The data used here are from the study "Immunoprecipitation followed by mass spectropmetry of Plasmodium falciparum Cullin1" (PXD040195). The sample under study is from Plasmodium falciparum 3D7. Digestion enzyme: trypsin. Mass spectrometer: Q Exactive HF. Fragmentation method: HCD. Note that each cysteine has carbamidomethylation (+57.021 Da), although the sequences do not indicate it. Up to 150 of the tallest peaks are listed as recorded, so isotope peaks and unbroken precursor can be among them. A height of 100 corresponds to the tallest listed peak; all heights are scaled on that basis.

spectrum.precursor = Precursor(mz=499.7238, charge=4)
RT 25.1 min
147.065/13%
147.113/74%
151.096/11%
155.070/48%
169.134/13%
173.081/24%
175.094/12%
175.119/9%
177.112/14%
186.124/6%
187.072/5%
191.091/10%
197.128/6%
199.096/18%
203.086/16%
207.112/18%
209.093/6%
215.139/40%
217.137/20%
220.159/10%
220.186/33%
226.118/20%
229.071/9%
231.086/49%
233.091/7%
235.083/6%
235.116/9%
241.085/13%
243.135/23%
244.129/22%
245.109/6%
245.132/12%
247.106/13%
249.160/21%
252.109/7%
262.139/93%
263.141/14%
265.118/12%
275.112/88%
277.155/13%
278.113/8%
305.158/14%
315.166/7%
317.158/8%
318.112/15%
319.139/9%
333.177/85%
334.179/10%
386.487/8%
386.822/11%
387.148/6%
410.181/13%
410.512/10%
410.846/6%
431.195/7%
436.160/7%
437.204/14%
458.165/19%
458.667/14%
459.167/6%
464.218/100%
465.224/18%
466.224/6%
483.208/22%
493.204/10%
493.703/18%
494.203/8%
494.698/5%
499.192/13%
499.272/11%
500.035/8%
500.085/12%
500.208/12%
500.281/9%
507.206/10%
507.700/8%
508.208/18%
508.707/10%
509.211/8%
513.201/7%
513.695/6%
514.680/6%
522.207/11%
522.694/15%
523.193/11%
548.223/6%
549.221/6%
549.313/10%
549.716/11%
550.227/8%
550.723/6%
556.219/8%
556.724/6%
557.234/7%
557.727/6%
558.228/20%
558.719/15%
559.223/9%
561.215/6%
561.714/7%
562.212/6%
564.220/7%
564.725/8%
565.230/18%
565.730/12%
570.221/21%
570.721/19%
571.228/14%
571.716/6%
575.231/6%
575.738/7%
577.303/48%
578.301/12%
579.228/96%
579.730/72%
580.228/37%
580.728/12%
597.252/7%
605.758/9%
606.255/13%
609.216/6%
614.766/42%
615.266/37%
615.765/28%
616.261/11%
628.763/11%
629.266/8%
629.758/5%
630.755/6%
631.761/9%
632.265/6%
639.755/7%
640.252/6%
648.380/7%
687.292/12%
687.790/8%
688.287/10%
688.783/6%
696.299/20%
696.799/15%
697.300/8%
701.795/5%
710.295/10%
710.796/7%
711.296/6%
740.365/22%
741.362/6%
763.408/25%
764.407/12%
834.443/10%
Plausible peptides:
* LEYNYNSHNVYIMADK and a sodium ion in place of a proton (+21.982 Da), position not fixed by the fragments (90%)
Source protein: Green fluorescent protein (GFP, P42212); Organism: Aequorea victoria; Neutral mass: 1994.866 Da
Explained peaks: {"147.11": "y1", "244.13": "y2-H2O", "245.11": "y2-NH3", "247.11": "b2-H2O", "262.14": "y2", "263.14": "y2 iso1", "265.12": "b2", "315.17": "y3-H2O", "318.11": "MAD internal", "333.18": "y3", "334.18": "y3 iso1", "431.20": "IMAD internal", "464.22": "y4", "465.22": "y4 iso1", "466.22": "y4 iso2", "513.20": "b8-H2O^2+", "513.70": "b8-NH3^2+", "522.21": "b8^2+", "570.22": "b9-H2O^2+", "570.72": "b9-H2O^2+ iso1", "571.23": "b9-H2O^2+ iso2", "577.30": "y5", "578.30": "y5 iso1", "579.23": "b9^2+", "579.73": "b9^2+ iso1", "580.23": "b9^2+ iso2", "580.73": "b9^2+ iso3", "628.76": "b10^2+", "629.27": "b10^2+ iso1", "701.80": "b11-NH3^2+", "710.30": "b11^2+", "710.80": "b11^2+ iso1", "711.30": "b11^2+ iso2", "740.37": "y6", "741.36": "y6 iso1"}